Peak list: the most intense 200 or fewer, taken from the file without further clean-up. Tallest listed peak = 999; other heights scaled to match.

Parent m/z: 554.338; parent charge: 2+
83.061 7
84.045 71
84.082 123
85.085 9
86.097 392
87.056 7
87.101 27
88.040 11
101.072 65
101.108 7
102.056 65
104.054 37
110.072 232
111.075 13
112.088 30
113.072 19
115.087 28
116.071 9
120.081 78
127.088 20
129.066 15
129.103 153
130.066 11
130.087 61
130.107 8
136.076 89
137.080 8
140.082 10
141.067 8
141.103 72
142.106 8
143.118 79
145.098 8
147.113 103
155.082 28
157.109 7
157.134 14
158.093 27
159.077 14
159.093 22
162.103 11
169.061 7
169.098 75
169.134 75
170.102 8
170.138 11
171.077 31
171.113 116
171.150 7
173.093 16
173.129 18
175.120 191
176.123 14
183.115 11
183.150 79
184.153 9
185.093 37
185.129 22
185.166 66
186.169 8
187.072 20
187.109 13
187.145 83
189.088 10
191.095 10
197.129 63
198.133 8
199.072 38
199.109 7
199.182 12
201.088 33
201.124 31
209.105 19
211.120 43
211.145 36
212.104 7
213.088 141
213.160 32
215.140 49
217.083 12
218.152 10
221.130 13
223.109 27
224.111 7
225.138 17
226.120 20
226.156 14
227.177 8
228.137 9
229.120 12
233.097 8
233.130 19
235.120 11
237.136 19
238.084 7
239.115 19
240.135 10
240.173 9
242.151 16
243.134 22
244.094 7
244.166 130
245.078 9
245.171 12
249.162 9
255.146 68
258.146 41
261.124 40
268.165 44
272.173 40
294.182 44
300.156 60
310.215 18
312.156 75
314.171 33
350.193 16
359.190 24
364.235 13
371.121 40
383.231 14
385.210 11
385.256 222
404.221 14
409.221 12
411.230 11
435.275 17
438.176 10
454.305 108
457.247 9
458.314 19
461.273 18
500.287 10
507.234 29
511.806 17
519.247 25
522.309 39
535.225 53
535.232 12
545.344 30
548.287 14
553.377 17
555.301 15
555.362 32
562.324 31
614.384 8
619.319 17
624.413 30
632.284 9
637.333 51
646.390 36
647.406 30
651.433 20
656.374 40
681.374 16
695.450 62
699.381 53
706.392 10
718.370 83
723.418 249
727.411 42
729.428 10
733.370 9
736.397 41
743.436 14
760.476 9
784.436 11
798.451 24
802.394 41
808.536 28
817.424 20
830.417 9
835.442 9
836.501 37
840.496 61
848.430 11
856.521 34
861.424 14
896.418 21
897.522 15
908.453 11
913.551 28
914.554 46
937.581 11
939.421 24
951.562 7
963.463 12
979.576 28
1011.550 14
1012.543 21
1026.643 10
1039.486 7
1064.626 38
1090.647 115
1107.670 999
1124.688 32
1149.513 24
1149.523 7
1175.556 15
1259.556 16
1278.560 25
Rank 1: VAELAAVPLPK
Estimated confidence: likely, 75%
Neutral mass: 1106.661 Da
Peak assignments: imm L/I 86.10 | y1-18 129.10 | y2 244.17 | imm K-17 84.08 | b2 171.11 | y4 454.31 | y1 147.11 | a2 143.12 | imm E-18 84.05 | imm E 102.06 | y7 695.45 | y1-17 130.09 | b3 300.16 | y6 624.41 | precursor-18(2+) 545.34 | y8 808.54 | imm L/I iso1 87.10 | y2-18 226.16 | y2 iso1 245.17 | y9 937.58 | imm K-17 iso1 85.09 | y1-18 iso1 130.11 | imm K 101.11

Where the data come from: The sample was obtained from Streptomyces rimosus subsp. rimosus. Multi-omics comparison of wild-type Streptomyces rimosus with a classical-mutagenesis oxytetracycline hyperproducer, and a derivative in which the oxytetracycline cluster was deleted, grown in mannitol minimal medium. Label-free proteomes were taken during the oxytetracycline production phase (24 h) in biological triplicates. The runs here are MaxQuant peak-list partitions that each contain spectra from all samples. Experimental condition: material: cells. Protein digestion was performed with trypsin. The instrument was Q Exactive HF. Peaks come from MaxQuant's processed lists, in which most multiply charged fragments are given as 1+.